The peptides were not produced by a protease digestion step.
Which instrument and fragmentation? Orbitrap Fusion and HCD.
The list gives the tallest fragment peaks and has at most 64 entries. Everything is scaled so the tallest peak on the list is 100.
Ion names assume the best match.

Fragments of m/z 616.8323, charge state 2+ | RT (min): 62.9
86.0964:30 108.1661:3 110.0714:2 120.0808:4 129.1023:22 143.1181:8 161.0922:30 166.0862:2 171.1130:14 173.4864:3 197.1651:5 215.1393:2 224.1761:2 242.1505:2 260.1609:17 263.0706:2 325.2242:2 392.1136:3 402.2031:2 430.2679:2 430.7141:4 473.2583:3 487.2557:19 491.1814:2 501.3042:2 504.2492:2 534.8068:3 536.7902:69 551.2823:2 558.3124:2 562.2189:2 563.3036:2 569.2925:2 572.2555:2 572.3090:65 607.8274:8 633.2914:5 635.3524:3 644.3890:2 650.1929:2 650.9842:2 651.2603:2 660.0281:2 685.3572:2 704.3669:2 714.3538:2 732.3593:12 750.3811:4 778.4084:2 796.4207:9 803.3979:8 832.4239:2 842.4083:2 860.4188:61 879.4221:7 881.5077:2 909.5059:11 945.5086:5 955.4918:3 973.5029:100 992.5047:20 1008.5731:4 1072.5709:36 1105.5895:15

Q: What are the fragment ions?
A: 86.0964 is immonium L/I, 143.1181 is int(VA-CO), 161.0922 is y2, 171.1130 is int(VA), 224.1761 is b2-H2O, 242.1505 is y3-H2O, 260.1609 is y3, 263.0706 is int(M[Oxidation]D), 325.2242 is b3-CH4SO, 392.1136 is int(M[Oxidation]DE), 402.2031 is b7²⁺, 430.2679 is y5, 430.7141 is b8²⁺, 487.2557 is b9²⁺, 491.1814 is int(M[Oxidation]DEV), 501.3042 is y6, 504.2492 is b4, 536.7902 is b10²⁺, 563.3036 is b11-H2O²⁺, 569.2925 is b5-CH4SO, 572.3090 is b11²⁺, 607.8274 is prec-H2O²⁺, 633.2914 is b5, 704.3669 is a6, 714.3538 is b6-H2O, 732.3593 is b6, 796.4207 is b8-CH4SO, 803.3979 is b7, 832.4239 is a8, 842.4083 is b8-H2O, 860.4188 is b8, 909.5059 is b9-CH4SO, 945.5086 is a9, 955.4918 is b9-H2O, 973.5029 is b9, 1008.5731 is b10-CH4SO, 1072.5709 is b10

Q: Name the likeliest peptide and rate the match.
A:
1. KLM[Oxidation]DEVAGIVAA [high, 99%]
Probably co-isolated: KLLEDRLAEF/2 at m/z 617.35, with 166.0862 is y1, 635.3524 is y5, 750.3811 is y6, 879.4221 is y7, 992.5047 is y8, 1105.5895 is y9